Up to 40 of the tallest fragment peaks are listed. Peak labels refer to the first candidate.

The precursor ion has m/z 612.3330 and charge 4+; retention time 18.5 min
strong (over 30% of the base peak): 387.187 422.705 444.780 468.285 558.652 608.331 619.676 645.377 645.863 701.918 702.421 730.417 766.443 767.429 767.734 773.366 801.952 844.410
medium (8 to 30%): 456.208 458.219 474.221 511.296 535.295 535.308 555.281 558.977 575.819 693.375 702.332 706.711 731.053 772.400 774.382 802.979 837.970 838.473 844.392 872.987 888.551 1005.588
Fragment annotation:
888.551 → y7
444.780 → y7++
645.377 → y11++
701.918 → y12++ +L
468.285 → y12+++
766.443 → y13++ +E
511.296 → y13+++
801.952 → y14++ +A
558.652 → y15+++ +A
872.987 → y16++ +A
387.187 → b3 +[+42.0106]-SEK
474.221 → b4 +S
702.332 → b6 +VE
773.366 → b7 +A
844.410 → b8 +A
422.705 → b8++
458.219 → b9++ +A
456.208 → b4-H2O
555.281 → b5-H2O
Suggested sequence: [+42.0106]-SEKSVEAAAELSAKDLKEKKDK
Match confidence: 0.90
Mods: acetylation on the N-terminus
Molecular formula: C104H180N28O39
Mass error: +2.7 ppm
Backbone bonds with an ion: 9 of 21
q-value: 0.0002
Organism: Mus musculus
Precursor neutral mass: 2445.303 Da

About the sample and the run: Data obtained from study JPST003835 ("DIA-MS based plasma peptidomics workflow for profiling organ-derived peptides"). Taxon: Mus musculus. The sample: material: liver; extract: endogenous peptide extract. The samples were not digested with a protease. Run on timsTOF HT.